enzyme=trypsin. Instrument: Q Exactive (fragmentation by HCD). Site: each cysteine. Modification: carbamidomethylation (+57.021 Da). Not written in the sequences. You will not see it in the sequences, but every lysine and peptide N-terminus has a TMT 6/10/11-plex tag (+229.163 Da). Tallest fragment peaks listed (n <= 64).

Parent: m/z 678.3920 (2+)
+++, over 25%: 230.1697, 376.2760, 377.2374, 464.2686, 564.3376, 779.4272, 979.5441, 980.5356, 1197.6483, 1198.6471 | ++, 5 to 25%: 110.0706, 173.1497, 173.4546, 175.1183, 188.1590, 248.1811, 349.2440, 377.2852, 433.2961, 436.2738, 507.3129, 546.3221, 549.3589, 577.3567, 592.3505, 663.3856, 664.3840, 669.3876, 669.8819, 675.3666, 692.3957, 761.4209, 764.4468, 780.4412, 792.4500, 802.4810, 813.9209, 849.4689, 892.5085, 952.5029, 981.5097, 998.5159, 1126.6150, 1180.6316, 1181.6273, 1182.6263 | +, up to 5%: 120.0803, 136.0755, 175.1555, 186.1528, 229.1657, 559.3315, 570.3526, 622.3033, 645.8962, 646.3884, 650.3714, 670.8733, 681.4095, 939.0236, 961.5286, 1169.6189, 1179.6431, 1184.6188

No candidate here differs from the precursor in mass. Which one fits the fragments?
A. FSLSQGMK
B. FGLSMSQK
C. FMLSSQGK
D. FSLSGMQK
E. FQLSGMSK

Choice A (FSLSQGMK). Number of matched b and y ions: 13 for A, 3 for B, 4 for C, 9 for D and 3 for E.

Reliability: firm
Matched peaks:
120.0803  immonium F
230.1697  cleaved tag
349.2440  a1
376.2760  y1
377.2374  b1
436.2738  a2
464.2686  b2
507.3129  y2
549.3589  a3
564.3376  y3
577.3567  b3
646.3884  b4-H2O
664.3840  b4
669.3876  prec-H2O^2
669.8819  prec-NH3^2
675.3666  y4-NH3
692.3957  y4
761.4209  y5-H2O
764.4468  a5
779.4272  y5
792.4500  b5
849.4689  b6
892.5085  y6
961.5286  y7-H2O
979.5441  y7